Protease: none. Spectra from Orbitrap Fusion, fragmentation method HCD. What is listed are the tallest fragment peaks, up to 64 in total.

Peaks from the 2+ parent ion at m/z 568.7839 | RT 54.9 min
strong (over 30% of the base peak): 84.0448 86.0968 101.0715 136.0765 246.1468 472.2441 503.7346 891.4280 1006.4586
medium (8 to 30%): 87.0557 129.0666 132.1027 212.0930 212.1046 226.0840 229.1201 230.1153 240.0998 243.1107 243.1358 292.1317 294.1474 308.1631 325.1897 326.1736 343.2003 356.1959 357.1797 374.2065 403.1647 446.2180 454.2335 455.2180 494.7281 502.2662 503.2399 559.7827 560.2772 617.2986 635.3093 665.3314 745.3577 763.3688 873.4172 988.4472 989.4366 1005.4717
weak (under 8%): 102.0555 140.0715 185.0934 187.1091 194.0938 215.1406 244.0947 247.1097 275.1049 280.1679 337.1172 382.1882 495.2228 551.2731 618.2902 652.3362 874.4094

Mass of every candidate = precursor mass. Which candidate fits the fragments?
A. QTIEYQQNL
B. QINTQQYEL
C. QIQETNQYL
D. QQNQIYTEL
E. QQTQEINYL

Choice A, QTIEYQQNL. Per candidate, the matched b and y ions number 12 for A, 3 for B, 2 for C, 2 for D and 2 for E.

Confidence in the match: 99%
Peak annotations:
immonium E-H2O	84.0448
immonium L/I	86.0968
immonium N	87.0557
a1	101.0715
immonium E	102.0555
y1	132.1027
immonium Y	136.0765
b2-H2O	212.1046
internal TI	215.1406
y2-NH3	229.1201
b2	230.1153
internal QN	243.1107
internal IE	243.1358
y2	246.1468
internal YQ	292.1317
b3-H2O	325.1897
b3-NH3	326.1736
b3	343.2003
y3-H2O	356.1959
y3-NH3	357.1797
y3	374.2065
b4-H2O	454.2335
b4-NH3	455.2180
b4	472.2441
y4	502.2662
p-H2O++	559.7827
p-NH3++	560.2772
b5-H2O	617.2986
b5	635.3093
y5	665.3314
b6-H2O	745.3577
b6	763.3688
b7-H2O	873.4172
b7-NH3	874.4094
b7	891.4280
b8-NH3	988.4472
b8	1005.4717